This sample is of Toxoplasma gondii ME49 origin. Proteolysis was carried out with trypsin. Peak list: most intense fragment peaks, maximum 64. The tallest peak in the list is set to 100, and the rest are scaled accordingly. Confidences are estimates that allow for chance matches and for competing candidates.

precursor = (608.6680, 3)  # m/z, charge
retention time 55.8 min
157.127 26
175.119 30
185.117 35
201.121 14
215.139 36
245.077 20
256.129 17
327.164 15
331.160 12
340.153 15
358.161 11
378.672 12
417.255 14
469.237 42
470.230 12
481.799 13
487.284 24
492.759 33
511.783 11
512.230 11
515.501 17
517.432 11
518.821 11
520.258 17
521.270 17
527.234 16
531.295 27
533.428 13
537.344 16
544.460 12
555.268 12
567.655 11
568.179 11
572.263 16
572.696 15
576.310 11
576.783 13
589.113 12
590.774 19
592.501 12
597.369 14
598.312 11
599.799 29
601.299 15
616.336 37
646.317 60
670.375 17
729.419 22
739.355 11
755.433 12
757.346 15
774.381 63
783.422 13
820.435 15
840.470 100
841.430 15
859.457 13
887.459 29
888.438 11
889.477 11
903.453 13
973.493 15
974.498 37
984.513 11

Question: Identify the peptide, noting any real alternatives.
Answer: {"ALEKLDIGPLQDNLER": 0.99}

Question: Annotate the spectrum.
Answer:
y1	175.119
y4	531.295
y5	646.317
y6	774.381
y7	887.459
y8	984.513
y8^2+	492.759
y9^2+	521.270
y14^2+	820.435
b6	670.375
y6-NH3	757.346
b5-H2O	537.344